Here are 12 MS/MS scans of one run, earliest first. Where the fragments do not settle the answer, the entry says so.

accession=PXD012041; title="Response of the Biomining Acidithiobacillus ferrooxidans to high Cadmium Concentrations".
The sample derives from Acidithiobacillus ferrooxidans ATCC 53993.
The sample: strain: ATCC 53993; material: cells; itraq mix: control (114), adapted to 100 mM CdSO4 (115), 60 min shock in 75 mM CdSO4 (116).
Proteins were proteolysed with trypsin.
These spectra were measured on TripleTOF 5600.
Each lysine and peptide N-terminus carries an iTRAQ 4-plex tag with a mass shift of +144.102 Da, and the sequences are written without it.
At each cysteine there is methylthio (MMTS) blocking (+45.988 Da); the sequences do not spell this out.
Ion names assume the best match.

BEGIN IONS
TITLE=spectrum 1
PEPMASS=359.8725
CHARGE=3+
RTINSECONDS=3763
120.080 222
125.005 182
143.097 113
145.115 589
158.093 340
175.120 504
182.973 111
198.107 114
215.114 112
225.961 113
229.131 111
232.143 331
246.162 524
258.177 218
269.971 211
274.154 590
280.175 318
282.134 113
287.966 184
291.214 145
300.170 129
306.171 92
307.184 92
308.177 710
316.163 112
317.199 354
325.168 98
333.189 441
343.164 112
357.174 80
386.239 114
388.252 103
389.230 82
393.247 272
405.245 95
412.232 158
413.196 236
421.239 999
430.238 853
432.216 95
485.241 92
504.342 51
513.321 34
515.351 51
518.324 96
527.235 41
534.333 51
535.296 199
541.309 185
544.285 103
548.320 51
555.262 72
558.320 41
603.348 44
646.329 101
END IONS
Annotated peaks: 430.238 is y_4, 308.177 is b_1, 175.120 is y_1, 333.189 is y_3, 158.093 is y_1-NH3, 232.143 is y_2, 280.175 is a_1, 412.232 is y_4-H2O, 215.114 is y_2-NH3, 316.163 is y_3-NH3, 544.285 is y_5, 534.333 is b_3
Proposed sequence: YLINPTGR
Estimated confidence: near certain

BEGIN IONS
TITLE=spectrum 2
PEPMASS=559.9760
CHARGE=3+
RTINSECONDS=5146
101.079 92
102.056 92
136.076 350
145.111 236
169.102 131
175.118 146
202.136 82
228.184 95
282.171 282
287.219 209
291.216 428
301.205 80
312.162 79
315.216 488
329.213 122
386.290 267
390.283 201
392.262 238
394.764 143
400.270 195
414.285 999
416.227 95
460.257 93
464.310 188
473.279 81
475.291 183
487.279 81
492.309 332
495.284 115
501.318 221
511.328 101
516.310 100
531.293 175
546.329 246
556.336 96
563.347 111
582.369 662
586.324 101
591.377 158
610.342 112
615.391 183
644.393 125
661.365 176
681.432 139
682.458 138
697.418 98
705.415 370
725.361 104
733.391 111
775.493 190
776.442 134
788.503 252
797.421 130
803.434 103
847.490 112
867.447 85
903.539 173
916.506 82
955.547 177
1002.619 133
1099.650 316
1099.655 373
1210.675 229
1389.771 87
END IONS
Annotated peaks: 414.285 is b_3, 582.369 is b_5, 315.216 is b_2, 291.216 is y_1, 386.290 is a_3, 392.262 is y_2, 145.111 is intact tag, 287.219 is a_2, 661.365 is y_5-CH4SO, 681.432 is b_6, 610.342 is y_4, 725.361 is y_5, 803.434 is y_7-CH4SO, 511.328 is b_4, 102.056 is immonium E, 867.447 is y_7
Proposed sequence: GLVPAVEAADAM(ox)TK selected as M+1
Estimated confidence: very likely

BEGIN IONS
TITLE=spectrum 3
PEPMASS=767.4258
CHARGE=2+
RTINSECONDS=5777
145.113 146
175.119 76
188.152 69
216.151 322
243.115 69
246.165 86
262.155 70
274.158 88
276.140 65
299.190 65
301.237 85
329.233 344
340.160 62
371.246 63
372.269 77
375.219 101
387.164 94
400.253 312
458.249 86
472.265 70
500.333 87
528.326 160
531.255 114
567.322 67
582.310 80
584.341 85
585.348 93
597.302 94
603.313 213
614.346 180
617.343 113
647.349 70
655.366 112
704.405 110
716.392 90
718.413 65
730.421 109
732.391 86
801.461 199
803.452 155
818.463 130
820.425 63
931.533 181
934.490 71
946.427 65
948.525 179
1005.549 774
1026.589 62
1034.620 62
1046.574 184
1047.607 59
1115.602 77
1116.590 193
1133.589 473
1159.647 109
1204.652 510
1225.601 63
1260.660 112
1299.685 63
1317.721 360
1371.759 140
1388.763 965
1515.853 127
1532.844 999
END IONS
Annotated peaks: 1005.549 is y_9, 1204.652 is y_11, 1133.589 is y_10, 1317.721 is y_12, 329.233 is b_2, 216.151 is b_1, 801.461 is y_7, 1116.590 is y_10-NH3, 948.525 is y_8, 528.326 is b_4, 803.452 is b_7, 617.343 is y_5, 730.421 is y_6, 585.348 is b_5, 500.333 is a_4, 301.237 is a_2, 1115.602 is y_10-H2O, 372.269 is a_3, 175.119 is y_1, 262.155 is y_2, 188.152 is a_1
Proposed sequence: ALAQGFALNQISR selected as M+1
Estimated confidence: very likely

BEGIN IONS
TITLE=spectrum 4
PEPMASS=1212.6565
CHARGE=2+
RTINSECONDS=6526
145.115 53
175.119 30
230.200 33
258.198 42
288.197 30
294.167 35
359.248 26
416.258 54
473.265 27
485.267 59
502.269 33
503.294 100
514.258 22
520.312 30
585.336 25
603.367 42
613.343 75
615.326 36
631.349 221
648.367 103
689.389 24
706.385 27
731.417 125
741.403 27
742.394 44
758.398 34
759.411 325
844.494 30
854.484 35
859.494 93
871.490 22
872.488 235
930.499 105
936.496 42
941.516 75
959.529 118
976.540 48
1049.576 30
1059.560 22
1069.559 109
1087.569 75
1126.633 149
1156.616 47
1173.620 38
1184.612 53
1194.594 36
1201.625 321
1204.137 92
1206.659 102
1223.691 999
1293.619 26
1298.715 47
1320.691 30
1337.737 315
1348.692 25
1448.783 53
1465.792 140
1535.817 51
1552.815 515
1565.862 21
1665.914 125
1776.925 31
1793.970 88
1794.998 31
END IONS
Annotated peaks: 1223.691 is y_11, 1552.815 is y_14, 759.411 is b_6, 1201.625 is b_10, 1337.737 is y_12, 872.488 is b_7, 631.349 is b_5, 1126.633 is y_10, 1465.792 is y_13, 731.417 is y_6, 1665.914 is y_15, 959.529 is b_8, 1069.559 is b_9-H2O, 1206.659 is y_11-NH3, 503.294 is b_4, 859.494 is y_7, 1204.137 is parent-NH3^2+, 1793.970 is y_16, 941.516 is b_8-H2O, 613.343 is b_5-H2O, 1087.569 is b_9, 416.258 is b_3, 1184.612 is b_10-NH3, 1448.783 is y_13-NH3, 1535.817 is y_14-NH3, 742.394 is b_6-NH3, 258.198 is b_1, 615.326 is y_5-NH3, 854.484 is b_7-H2O, 230.200 is a_1, 1776.925 is y_16-NH3, 1320.691 is y_12-NH3, 175.119 is y_1, 741.403 is b_6-H2O, 359.248 is b_2, 1565.862 is b_14
Proposed sequence: ITGSQQISQNPPVAQVNMVIR
Estimated confidence: near certain

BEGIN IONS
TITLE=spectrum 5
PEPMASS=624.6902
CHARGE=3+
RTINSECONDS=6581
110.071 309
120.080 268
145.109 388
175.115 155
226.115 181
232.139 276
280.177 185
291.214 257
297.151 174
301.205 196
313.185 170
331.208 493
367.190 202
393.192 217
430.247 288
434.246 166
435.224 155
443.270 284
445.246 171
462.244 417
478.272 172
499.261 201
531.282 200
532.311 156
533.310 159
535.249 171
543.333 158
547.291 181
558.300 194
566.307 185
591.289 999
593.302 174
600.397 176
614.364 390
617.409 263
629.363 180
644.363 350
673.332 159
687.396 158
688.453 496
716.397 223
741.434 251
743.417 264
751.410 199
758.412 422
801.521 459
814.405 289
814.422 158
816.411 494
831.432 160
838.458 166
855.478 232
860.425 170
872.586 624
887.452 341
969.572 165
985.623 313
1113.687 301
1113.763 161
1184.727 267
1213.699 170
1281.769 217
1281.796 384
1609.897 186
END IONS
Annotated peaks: 591.289 is b_4, 872.586 is y_7, 688.453 is y_5, 816.411 is b_7, 331.208 is b_2, 801.521 is y_6, 462.244 is b_3, 145.109 is intact tag, 1281.796 is y_12, 887.452 is b_8, 232.139 is b_1, 617.409 is y_4, 226.115 is internal PAG, 600.397 is y_4-NH3, 297.151 is internal PAGA, 313.185 is internal AGAL, 434.246 is a_3, 175.115 is y_1
Proposed sequence: SVMEPAGALALAGLKR
Estimated confidence: near certain

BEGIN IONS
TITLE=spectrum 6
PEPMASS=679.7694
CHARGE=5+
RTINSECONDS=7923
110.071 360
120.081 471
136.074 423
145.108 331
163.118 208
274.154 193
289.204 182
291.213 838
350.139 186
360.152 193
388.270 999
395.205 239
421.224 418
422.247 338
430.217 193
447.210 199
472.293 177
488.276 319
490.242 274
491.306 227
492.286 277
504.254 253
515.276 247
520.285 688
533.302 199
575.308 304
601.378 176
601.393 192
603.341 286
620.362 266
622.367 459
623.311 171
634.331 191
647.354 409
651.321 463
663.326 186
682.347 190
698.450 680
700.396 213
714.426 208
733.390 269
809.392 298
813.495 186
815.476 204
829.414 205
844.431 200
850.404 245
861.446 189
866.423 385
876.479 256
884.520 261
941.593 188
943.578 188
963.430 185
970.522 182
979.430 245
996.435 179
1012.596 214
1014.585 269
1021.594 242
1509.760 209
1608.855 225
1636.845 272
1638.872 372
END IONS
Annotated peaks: 291.213 is y_1, 698.450 is b_4-H2O, 120.081 is immonium F, 622.367 is y_4, 136.074 is immonium Y, 1638.872 is b_12, 110.071 is immonium H, 422.247 is y_2, 145.108 is intact tag, 733.390 is y_5-NH3, 876.479 is b_13^2+, 360.152 is internal PDF, 943.578 is b_6, 970.522 is y_7, 472.293 is b_6^2+
Proposed sequence: KGELVQAHPDFQLVISYNPGYQSLMK
Estimated confidence: long shot
Alternative assignments: KGELVQAHPDFQIVISYNPGYQSLMK (long shot)
I/L variants: identical fragment masses.

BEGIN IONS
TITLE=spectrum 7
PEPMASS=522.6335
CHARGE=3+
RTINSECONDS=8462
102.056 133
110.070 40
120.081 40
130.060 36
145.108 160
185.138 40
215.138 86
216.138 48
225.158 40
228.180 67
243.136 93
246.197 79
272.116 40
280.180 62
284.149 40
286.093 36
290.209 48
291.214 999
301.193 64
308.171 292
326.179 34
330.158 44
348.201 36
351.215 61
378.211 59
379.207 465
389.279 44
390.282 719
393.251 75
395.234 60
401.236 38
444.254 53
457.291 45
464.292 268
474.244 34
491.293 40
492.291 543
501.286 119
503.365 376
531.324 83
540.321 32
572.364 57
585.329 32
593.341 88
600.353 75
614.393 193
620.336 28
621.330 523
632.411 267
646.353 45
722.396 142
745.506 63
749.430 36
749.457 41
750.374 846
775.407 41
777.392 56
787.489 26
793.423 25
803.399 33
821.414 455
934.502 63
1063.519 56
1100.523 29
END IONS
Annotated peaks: 291.214 is y_1, 750.374 is b_5, 390.282 is y_2, 492.291 is b_3, 621.330 is b_4, 379.207 is b_2, 821.414 is b_6, 503.365 is y_3, 308.171 is b_1, 464.292 is a_3, 632.411 is y_4, 614.393 is y_4-H2O, 145.108 is intact tag, 102.056 is immonium E, 593.341 is a_4, 934.502 is b_7, 280.180 is a_1, 351.215 is a_2, 803.399 is b_6-H2O
Proposed sequence: YAIEEALELVK
Estimated confidence: near certain

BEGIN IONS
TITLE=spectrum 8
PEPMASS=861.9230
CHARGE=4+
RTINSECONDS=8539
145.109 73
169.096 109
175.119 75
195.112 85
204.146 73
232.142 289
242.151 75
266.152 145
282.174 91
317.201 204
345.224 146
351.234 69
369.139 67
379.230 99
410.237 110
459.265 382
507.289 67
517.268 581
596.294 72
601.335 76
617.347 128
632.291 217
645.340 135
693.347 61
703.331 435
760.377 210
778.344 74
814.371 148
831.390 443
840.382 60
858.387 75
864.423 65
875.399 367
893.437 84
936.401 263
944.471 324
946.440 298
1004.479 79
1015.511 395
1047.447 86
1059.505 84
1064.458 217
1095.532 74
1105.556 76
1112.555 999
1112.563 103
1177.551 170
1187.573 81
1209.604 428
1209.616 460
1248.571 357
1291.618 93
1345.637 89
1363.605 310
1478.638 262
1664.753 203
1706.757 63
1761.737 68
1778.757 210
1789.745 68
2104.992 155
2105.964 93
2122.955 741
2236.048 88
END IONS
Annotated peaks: 2122.955 is b_17, 517.268 is y_5, 1209.616 is y_12, 831.390 is y_8, 703.331 is y_7, 1015.511 is y_10, 459.265 is b_3, 875.399 is b_6, 944.471 is y_9, 946.440 is b_7, 232.142 is b_1, 632.291 is y_6, 760.377 is b_5, 2104.992 is b_17-H2O, 814.371 is y_8-NH3, 345.224 is b_2, 645.340 is b_4, 617.347 is a_4, 410.237 is internal PALQ, 169.096 is internal PA, 1112.563 is y_11, 379.230 is internal IPPA, 2105.964 is b_17-NH3, 1345.637 is b_11, 2236.048 is b_18, 195.112 is internal PP, 1059.505 is b_8, 1187.573 is b_9, 1004.479 is b_16^2+, 858.387 is b_6-NH3, 242.151 is internal LQ, 175.119 is y_1, 1095.532 is y_11-NH3, 145.109 is intact tag, 204.146 is a_1, 596.294 is y_12-H2O^2+, 507.289 is internal PPALQ
Proposed sequence: SINWDDALQGTRFTEEDIPPALQADAEAAR
Estimated confidence: near certain

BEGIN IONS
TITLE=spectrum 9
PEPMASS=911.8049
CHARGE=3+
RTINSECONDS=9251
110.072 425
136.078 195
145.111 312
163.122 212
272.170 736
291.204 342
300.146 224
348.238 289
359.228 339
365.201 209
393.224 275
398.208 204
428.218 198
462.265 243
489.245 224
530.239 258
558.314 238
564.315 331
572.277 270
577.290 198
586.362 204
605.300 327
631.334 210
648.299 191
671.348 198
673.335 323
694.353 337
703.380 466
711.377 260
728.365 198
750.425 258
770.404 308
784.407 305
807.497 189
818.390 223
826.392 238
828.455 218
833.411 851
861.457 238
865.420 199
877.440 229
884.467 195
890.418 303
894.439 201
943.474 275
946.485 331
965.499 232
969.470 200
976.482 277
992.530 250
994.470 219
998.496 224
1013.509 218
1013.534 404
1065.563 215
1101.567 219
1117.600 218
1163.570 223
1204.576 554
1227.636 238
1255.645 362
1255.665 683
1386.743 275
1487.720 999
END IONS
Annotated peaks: 1255.665 is b_10, 1013.534 is b_8, 348.238 is y_2, 1386.743 is b_11, 1163.570 is y_9, 828.455 is b_6, 577.290 is y_4
Proposed sequence: IADRIDANLEMLAVAETWDNGK
Estimated confidence: very likely

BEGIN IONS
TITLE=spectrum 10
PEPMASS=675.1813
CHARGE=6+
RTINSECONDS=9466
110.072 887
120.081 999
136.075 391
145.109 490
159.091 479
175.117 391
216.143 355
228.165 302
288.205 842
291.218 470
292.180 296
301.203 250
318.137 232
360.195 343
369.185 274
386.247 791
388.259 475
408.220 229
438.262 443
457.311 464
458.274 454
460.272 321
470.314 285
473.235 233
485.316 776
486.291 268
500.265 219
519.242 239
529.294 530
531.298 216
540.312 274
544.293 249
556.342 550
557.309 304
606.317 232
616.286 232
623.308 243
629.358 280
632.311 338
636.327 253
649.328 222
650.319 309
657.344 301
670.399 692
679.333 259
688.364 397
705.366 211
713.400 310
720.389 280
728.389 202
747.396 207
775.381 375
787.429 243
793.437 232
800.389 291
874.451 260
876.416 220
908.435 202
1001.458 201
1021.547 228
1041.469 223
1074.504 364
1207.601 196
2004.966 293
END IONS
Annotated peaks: 120.081 is immonium F, 110.072 is immonium H, 288.205 is y_2, 386.247 is b_3, 485.316 is b_4, 670.399 is b_6, 556.342 is b_5, 145.109 is intact tag, 159.091 is immonium W, 175.117 is y_1, 216.143 is b_1, 713.400 is y_7, 540.312 is y_10^2+, 874.451 is y_15-H2O^2+
Proposed sequence: ALGVANFSTGANAADLHWINLNWDRDLPRPAAADLR
Estimated confidence: toss-up

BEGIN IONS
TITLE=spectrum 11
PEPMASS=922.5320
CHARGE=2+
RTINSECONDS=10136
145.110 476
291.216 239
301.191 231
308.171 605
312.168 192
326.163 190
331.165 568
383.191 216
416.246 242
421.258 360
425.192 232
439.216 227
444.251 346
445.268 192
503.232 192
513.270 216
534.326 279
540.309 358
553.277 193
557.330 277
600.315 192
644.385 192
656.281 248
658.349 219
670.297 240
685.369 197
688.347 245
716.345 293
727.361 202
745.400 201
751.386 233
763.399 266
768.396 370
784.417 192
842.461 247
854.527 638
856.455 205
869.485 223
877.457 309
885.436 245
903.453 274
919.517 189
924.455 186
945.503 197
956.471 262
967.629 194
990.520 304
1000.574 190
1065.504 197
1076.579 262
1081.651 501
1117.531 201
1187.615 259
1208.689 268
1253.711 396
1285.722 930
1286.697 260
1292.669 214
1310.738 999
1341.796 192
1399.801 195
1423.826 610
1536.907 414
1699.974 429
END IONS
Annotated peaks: 1310.738 is y_13, 1423.826 is y_14, 308.171 is b_1, 145.110 is intact tag, 1536.907 is y_15, 1253.711 is y_12, 421.258 is b_2, 877.457 is b_7, 990.520 is b_8, 763.399 is b_6, 745.400 is b_6-H2O, 967.629 is y_9
Proposed sequence: YILGGDNLPLAAILTR
Estimated confidence: very likely

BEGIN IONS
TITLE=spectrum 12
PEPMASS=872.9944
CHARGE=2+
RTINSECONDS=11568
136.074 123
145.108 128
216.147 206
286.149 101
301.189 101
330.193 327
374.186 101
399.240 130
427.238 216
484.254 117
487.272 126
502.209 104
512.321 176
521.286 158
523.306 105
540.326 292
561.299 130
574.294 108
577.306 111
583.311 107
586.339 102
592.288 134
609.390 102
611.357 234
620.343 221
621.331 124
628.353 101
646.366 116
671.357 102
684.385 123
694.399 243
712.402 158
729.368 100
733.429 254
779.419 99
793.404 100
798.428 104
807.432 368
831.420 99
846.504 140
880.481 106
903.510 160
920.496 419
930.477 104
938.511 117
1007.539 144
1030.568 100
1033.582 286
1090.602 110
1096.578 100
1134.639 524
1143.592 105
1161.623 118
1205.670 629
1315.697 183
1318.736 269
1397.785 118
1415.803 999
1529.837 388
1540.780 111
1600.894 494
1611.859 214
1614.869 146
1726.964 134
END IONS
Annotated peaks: 1415.803 is y_13, 1205.670 is y_11, 1134.639 is y_10, 920.496 is y_8, 1529.837 is y_14, 807.432 is y_7, 330.193 is b_2, 540.326 is b_4, 1033.582 is y_9, 1318.736 is y_12, 694.399 is b_6-H2O, 611.357 is b_5, 427.238 is b_3, 216.147 is b_1, 712.402 is b_6, 399.240 is a_3, 145.108 is intact tag, 621.331 is y_5, 1397.785 is y_13-H2O, 523.306 is b_4-NH3, 609.390 is internal PLATIL
Proposed sequence: ANPLATILSVAMMLR
Estimated confidence: near certain